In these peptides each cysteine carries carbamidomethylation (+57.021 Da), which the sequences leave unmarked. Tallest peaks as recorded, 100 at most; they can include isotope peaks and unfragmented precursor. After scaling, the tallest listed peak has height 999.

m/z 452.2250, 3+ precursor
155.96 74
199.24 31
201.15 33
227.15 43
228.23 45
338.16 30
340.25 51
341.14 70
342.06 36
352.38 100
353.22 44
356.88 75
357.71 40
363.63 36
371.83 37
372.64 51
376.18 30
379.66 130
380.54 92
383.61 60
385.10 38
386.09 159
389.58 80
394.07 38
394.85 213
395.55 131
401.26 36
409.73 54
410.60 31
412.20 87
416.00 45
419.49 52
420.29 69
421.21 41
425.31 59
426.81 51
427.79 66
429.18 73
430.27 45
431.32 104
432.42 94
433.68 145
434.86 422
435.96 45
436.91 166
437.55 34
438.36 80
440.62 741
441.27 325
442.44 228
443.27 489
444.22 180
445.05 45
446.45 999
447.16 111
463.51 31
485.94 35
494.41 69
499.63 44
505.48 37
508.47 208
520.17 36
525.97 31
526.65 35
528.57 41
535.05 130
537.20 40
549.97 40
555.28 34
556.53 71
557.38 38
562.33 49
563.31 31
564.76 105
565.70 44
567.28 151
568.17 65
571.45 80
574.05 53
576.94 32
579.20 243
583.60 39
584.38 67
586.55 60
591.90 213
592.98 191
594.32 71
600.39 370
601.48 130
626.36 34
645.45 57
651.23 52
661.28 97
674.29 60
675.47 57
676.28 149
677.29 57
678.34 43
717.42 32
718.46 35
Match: GNDHLNHNILAH
Probability: 99%
Other contenders: none close
PTMs: none
Chemical formula: C57H87N21O18
Error: -0.5 ppm
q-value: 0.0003
Neutral mass: 1353.653 Da
Assignments: y3 at 340.25, b7++ at 394.85, y10+++ at 395.55, p-H2O+++ at 446.45, b9++ at 508.47, y9++ at 535.05, b5 at 537.20, b10++ at 564.76, y5 at 567.28, y5 M+1 at 568.17, b11++ at 600.39, b6 at 651.23

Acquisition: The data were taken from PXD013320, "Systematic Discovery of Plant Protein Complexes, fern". Sample origin: Ceratopteris richardii. The sample: run type: fraction series; material: frond extract; extract: native extract, size exclusion chromatography. enzyme=trypsin. Instrument | Orbitrap Fusion. Low-resolution MS/MS; allow 0.5 m/z on fragment masses.